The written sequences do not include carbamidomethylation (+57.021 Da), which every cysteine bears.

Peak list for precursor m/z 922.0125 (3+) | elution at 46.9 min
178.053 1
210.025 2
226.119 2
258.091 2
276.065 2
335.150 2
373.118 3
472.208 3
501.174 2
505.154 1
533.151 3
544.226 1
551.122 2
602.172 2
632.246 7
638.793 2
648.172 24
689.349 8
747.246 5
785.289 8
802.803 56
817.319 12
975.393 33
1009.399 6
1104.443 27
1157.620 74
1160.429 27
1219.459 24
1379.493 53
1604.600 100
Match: PCDCDVGGALDPQCDEGTGQCHCR
Confidence in the match: 99%
Formula: C104H162N36O43S5
Theoretical neutral mass: 2763.0200 Da
Intensity explained: 73%
Bonds covered: 12 of 23
Species: Homo sapiens
Observed mass: 2763.016 Da
Order not shown by the fragments: P1-C2, G7-D11, P12-Q13, D15-E16, G17-T18, G19-C21, C23-R24
Explained peaks:
- y2, 335.150
- y3, 472.208
- y6, 817.319
- y8, 975.393
- y10, 1219.459
- y11, 1379.493
- y13, 1604.600
- y13++, 802.803
- y18++, 1009.399
- b2, 258.091
- b3, 373.118
- b4, 533.151
- b5, 648.172
- b6, 747.246
- b11, 1160.429
- a4, 505.154
- internal PQ, 226.119
- internal CD, 276.065
- internal DPQC, 501.174
- internal CDCD, 551.122

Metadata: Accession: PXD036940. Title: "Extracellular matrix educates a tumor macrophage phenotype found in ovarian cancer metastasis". Sample organism: Homo sapiens. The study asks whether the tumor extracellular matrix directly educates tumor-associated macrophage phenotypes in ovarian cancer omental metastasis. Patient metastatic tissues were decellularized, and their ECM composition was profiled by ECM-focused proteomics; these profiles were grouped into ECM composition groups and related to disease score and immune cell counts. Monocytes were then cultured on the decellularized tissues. The sample: clinical group: ovarian cancer metastasis; extract: ECM enrichment, urea solubilization, trypsin digest. Proteolysis: trypsin. Recorded on Q Exactive.